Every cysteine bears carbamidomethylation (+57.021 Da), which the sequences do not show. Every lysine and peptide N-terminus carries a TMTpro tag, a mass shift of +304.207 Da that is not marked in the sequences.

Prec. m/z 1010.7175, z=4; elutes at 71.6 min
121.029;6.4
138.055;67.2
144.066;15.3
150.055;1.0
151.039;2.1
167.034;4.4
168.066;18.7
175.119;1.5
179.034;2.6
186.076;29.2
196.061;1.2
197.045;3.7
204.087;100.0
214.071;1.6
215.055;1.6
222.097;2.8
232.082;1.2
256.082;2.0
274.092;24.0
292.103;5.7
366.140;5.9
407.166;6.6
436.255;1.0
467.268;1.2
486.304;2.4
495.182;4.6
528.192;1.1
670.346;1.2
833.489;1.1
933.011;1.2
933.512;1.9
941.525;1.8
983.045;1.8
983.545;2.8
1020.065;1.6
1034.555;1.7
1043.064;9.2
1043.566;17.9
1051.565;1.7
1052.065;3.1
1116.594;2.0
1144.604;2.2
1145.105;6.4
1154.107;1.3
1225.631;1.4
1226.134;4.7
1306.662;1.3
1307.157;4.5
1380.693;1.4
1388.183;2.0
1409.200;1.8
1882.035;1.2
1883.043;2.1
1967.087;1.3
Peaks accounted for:
| m/z | ion |
|---|---|
| 175.119 | y1 +R |
| 486.304 | y4 +PTL |
| 833.489 | y7 +SFL |
| 436.255 | b1 +M |
| 138.055 | HexNAc fragment |
| 144.066 | HexNAc fragment |
| 168.066 | HexNAc-2H2O |
| 186.076 | HexNAc-H2O |
| 204.087 | HexNAc |
| 274.092 | NeuAc-H2O |
| 292.103 | NeuAc |
| 366.140 | HexHexNAc |
| 528.192 | Hex2HexNAc |
| 941.525 | Y0(2+) |
| 1043.064 | Y1(2+) |
| 1144.604 | Y2(2+) |
| 1225.631 | Y3(2+) |
| 1306.662 | Y4(2+) |
| 1882.035 | Y0 |
| 1043.566 | Y1(2+) isotope |
| 1883.043 | Y0 isotope |
Rank 1: MIEN[Glycan:HexNAc6Hex4NeuAc1]GSLSFLPTLR
Certainty: 90%
Modifications: an N-glycan of composition HexNAc6Hex4NeuAc1 on N4
Calculated mass: 4038.8184 Da
Cleavages seen: 4 of 13
Source protein: Biglycan (BGN, P21810)
Residues: 267-280
Residues the ladder does not order: I2-L7, S8-L10, P11-L13

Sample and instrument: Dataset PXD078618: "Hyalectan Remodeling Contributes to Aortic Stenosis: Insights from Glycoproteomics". Sample organism: Homo sapiens. Recorded for this sample: material: aortic valve leaflet; extract: guanidine HCl extract, glycopeptide enriched (HILIC-Z); multiplexed groups: control valve, noncalcified and calcified regions of diseased valve, pooled reference. Digestion of the proteins employed trypsin. Spectra were acquired by HCD fragmentation; the instrument was Orbitrap Ascend.